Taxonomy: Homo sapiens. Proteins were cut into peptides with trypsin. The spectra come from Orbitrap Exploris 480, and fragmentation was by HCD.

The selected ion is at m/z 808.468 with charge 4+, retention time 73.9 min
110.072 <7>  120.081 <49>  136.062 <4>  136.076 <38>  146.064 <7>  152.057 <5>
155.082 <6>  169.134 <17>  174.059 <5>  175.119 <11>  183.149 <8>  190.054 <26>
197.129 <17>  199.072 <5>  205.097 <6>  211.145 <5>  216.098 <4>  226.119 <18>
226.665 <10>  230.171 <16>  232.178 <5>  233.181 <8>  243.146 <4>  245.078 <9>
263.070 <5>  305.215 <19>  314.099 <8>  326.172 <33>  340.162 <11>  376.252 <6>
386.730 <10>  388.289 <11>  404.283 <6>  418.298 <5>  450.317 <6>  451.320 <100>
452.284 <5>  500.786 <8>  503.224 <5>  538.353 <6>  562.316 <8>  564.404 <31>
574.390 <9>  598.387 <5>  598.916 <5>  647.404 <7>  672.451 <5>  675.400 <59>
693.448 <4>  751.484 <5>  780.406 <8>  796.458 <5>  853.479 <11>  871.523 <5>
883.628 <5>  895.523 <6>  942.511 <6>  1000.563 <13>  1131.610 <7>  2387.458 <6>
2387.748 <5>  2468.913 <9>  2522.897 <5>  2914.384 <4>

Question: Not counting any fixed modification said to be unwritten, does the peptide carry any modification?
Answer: Yes, the peptide carries a TMTpro tag on the N-terminus, a TMTpro tag on K21 and a TMTpro tag on K22.

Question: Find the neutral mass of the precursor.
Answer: Subtract 1.00728 from the m/z and multiply the result by 4: 3229.843 Da.

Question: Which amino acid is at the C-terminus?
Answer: It is lysine (K).

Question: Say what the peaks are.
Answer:
451.320  y1
883.628  y2
598.916  y5²⁺
672.451  y6²⁺
751.484  y8²⁺
376.252  b1
562.316  b3
675.400  b4
871.523  b6
1000.563  b7
1131.610  b8
647.404  a4
326.172  int PVE
120.081  immonium F
305.215  tag ion

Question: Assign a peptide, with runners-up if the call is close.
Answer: (tmtpro)-AEGIPVEMVVIGDDSAFTVLK(tmtpro)K(tmtpro)
Certainty: high